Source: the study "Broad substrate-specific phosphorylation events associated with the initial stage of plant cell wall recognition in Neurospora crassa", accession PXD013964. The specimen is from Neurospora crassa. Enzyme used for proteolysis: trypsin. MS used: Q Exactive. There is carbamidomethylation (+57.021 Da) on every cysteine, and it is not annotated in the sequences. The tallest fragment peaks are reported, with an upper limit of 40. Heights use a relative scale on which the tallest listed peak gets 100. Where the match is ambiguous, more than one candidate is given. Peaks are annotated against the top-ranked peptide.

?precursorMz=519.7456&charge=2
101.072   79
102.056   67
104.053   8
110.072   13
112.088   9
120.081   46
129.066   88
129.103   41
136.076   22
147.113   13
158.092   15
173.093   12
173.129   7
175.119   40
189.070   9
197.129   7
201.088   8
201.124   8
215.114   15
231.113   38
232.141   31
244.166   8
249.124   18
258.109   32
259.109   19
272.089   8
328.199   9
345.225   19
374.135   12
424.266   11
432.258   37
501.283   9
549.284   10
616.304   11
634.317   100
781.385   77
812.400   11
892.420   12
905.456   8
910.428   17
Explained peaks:
- y1 +R, 175.12
- y2 +G, 232.14
- y3 +I, 345.23
- y4 +S, 432.26
- y6 +DS, 634.32
- y7 +F, 781.39
- y8 +E, 910.43
- b2 +GA, 129.07
- b3 +E, 258.11
- y1-17, 158.09
- y2-17, 215.11
- y3-17, 328.20
- y5-18, 501.28
- y6-18, 616.30
- y8-18, 892.42
- a2, 101.07
- int(AE-28), 173.09
- int(SI-28), 173.13
- int(AE), 201.09
- int(SI), 201.12
- imm. E, 102.06
- imm. R-17, 112.09
- imm. F, 120.08
Top hit: GAEFDSSIGR
Match probability: 0.99
Other contenders: none
Mods: none; Elemental formula: C43H67N13O17; Theoretical neutral mass: 1037.4778 Da; Share of listed intensity explained: 74%; Backbone bonds with an ion: 7 of 9; Taxon: Neurospora crassa; Observed mass: 1037.477 Da; Order not fixed by the main ion series: G1-A2, D5-S6